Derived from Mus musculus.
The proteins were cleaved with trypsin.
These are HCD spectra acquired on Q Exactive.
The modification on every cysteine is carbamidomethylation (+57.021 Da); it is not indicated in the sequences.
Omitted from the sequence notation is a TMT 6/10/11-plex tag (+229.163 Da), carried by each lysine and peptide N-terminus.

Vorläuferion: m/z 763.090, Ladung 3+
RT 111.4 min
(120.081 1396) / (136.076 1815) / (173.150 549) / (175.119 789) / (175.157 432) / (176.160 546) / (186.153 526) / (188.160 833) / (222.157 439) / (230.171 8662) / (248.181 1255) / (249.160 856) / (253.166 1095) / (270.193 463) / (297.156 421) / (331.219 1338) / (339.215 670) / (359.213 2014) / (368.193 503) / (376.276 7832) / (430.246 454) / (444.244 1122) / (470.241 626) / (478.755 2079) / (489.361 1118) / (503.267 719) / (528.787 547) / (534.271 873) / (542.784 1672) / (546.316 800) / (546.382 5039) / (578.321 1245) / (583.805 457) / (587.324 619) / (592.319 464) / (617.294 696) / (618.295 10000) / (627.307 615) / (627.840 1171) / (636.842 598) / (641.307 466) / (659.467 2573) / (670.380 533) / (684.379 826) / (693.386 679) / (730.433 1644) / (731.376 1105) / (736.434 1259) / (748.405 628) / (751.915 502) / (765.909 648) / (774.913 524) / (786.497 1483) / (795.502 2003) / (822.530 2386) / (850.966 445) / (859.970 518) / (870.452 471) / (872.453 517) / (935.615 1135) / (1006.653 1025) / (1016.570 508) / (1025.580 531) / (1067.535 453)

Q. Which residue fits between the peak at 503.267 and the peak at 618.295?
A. Here the gap is 115.028, a match for aspartate (D) with its residue mass of 115.027.

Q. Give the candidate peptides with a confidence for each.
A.
#1 ESGDLRS(ph)QVAIYLGIK, probability 99%

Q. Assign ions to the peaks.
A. y1 = 376.276, y2 = 489.361, y3 = 546.382, y4 = 659.467, y5 = 822.530, y6 = 935.615, y7 = 1006.653, b1 = 359.213, b3 = 503.267, b4 = 618.295, b5 = 731.376, b6++ = 444.244, b9++ = 641.307, y12-H3PO4++ = 786.497, b6-NH3 = 870.452, b7-H3PO4++ = 478.755, b8-H3PO4++ = 542.784, b9-H3PO4++ = 592.319, b10-H3PO4++ = 627.840, b11-H3PO4++ = 684.379, b12-H3PO4++ = 765.909, b14-H3PO4++ = 850.966, a1 = 331.219, parent-H3PO4+++ = 730.433, internal-LR = 270.193, immonium Y = 136.076, tag ion = 230.171

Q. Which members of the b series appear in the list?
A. b1, b3, b4, b5, b6 and b9.

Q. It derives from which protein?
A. Isoform 2 of MAP/microtubule affinity-regulating kinase 4 (Mark4, Q8CIP4-2), residues 660 to 675.

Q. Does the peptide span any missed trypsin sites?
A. 1, after R6.